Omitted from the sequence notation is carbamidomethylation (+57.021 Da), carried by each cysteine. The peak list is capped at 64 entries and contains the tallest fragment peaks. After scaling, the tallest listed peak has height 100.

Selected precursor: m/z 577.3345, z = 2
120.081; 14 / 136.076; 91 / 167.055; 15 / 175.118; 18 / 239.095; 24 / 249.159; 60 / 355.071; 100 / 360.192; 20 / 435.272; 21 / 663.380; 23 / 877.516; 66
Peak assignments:
- 175.118: y1 +R
- 435.272: y3 +FI
- 663.380: y5 +ID
- 877.516: y7 +TL
- 360.192: b3-18
- 249.159: a2
- 120.081: Imm-F
- 136.076: Imm-Y
Best candidate: LYTLIDFIR - 99%
Chemical formula: C56H88N12O14
Monoisotopic mass: 1152.6543 Da
Error: +0.1 ppm
Matched intensity: 69%
Bond coverage: 4 of 8
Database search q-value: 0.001
Protein match: Uncharacterized protein (LOC101248779, A0A3Q7GL72)
Residues: 160-168
Measured neutral mass: 1152.654 Da
Order not fixed by the main ion series: L1-Y2, T3-L4, I5-D6, F7-I8

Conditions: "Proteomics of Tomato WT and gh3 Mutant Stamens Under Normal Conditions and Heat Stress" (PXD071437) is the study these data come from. Derived from Solanum lycopersicum. Sample conditions: strain: Micro-Tom; material: stamens from 10 mm floral buds. Proteins were digested with trypsin. Source instrument: Q Exactive.